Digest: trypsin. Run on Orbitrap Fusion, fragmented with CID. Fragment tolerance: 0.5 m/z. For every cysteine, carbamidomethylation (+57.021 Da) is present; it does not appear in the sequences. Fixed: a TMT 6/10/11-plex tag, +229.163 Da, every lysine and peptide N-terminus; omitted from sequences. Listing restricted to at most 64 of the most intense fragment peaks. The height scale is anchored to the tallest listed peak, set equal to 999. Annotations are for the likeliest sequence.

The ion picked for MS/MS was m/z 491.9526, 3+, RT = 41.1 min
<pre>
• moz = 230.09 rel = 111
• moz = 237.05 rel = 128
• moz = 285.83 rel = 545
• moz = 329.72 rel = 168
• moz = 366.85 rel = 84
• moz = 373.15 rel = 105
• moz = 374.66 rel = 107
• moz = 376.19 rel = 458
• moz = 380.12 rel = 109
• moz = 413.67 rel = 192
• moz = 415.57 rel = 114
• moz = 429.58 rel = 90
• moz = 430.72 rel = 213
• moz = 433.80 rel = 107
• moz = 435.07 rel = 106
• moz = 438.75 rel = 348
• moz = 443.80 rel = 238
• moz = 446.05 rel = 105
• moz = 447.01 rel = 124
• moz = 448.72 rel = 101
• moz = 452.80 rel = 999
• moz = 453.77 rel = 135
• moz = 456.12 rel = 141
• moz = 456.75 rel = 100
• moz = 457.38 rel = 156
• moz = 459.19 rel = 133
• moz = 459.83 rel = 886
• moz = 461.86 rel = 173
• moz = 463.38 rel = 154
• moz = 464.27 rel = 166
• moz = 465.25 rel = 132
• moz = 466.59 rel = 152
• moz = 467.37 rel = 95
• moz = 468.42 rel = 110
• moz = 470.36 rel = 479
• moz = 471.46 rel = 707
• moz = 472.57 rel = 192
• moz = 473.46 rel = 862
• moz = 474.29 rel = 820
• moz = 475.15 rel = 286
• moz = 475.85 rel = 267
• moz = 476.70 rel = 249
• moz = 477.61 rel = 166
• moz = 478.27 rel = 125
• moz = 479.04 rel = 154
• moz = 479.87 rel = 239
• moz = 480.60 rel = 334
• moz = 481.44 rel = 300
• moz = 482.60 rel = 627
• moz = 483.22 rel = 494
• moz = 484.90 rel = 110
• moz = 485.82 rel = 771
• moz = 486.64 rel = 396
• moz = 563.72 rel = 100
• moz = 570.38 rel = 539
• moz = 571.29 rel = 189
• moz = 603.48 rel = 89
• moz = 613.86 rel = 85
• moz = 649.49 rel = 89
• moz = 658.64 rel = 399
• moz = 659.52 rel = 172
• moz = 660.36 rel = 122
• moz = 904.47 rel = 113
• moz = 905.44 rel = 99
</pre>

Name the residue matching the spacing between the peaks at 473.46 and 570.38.
Gap: 96.92 | Match: proline (P) | Residue mass: 97.05

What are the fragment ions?
* 376.19 = y1
* 473.46 = y2
* 570.38 = y3
* 904.47 = b6
* 452.80 = b6++
* 443.80 = y6++ or b6-H2O++
* 571.29 = y3 iso1

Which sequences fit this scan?
1. RDSSTQPPK, 95%

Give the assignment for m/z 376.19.
The annotation at m/z 376.19 is y1, which stands for the last residue (K), charge 1+.

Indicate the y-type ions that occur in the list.
y1, y2 and y3.

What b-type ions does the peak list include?
b6.

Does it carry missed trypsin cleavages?
missed=1; after R1.